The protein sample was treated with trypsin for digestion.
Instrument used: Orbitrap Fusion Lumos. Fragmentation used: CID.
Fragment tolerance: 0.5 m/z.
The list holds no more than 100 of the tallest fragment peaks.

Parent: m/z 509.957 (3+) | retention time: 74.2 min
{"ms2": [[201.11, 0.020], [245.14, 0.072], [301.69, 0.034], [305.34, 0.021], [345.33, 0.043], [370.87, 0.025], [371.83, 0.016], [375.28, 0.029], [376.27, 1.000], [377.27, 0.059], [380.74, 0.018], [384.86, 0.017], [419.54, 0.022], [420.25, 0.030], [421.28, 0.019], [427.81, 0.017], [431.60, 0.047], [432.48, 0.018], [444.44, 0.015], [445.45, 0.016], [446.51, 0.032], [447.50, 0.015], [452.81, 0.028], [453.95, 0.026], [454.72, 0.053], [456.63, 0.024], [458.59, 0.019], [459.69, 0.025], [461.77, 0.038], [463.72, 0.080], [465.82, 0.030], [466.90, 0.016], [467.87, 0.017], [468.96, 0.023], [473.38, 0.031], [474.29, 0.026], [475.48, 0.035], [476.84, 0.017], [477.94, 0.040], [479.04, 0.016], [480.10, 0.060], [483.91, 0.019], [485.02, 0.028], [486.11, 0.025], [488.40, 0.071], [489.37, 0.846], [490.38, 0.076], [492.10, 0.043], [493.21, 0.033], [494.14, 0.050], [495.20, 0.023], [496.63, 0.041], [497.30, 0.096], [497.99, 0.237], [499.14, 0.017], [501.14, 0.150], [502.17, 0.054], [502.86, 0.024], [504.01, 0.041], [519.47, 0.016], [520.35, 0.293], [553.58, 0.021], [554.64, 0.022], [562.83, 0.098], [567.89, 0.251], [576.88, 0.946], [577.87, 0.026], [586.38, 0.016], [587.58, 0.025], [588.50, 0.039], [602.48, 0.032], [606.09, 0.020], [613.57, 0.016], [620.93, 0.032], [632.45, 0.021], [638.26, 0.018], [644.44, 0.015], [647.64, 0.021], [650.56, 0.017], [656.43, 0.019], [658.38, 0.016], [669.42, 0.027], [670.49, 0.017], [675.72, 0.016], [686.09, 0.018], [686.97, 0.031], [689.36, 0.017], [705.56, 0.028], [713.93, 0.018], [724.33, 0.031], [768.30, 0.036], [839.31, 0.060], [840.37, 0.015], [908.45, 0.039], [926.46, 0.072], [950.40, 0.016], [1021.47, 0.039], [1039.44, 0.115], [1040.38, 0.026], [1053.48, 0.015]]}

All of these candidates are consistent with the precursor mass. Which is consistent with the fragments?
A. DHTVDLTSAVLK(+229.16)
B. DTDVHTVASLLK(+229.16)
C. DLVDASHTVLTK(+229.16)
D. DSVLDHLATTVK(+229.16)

Answer: B
Looking at matched b and y ions, we get 11 for A, 21 for B, 8 for C and 8 for D.

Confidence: almost certain
Annotated peaks:
376.27	y(1)
489.37	y(2)
602.48	y(3)
669.42	b(6)
768.30	b(7)
839.31	b(8)
420.25	b(8)²⁺
926.46	b(9)
463.72	b(9)²⁺
1039.44	b(10)
520.35	b(10)²⁺
576.88	b(11)²⁺
567.89	b(11)-H2O²⁺
377.27	y(1) M+1
490.38	y(2) M+1
840.37	b(8) M+1
1040.38	b(10) M+1